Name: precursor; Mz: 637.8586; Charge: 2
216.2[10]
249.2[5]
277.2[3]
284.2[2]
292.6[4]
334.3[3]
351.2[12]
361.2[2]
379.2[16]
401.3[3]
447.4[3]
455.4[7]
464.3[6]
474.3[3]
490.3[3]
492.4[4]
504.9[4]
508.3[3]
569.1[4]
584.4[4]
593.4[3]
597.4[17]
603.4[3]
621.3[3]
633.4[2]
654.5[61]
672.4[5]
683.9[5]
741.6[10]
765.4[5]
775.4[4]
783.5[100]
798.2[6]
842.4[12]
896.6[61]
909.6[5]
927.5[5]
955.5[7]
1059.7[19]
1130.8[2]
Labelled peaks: 783.5 -> y7 | 896.6 -> y8 | 654.5 -> y6 | 1059.7 -> y9 | 597.4 -> y5 | 379.2 -> b4 | 351.2 -> a4 | 216.2 -> b3 | 464.3 -> a5 | 765.4 -> y7-18 | 492.4 -> b5 | 775.4 -> b8 | 621.3 -> b6 | 401.3 -> y3 | 603.4 -> b6-18 | 593.4 -> a6 | 474.3 -> b5-18 | 361.2 -> b4-18 | 1130.8 -> y10
Top candidate: SGAYIEGPVLIR
Estimated probability: 99%
Calculated monoisotopic mass: 1273.7030 Da
Precursor mass error: -0.3 ppm
Matched intensity: 76%
Backbone bonds with an ion: 8 of 11

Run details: Recorded for this sample: run type: fraction series; organism: Candidatus Nanohaloarchaeum antarcticus with Halorubrum lacusprofundi (enrichment co-culture); material: cells (whole cell protein extract); extract: SDS-PAGE gel slice, in-gel trypsin digest; fraction: gel slice below 52 kDa. enzyme=trypsin. Tandem mass spectra were obtained on Orbitrap Fusion Lumos. Fragments were measured at unit resolution, so match them within 0.5 m/z.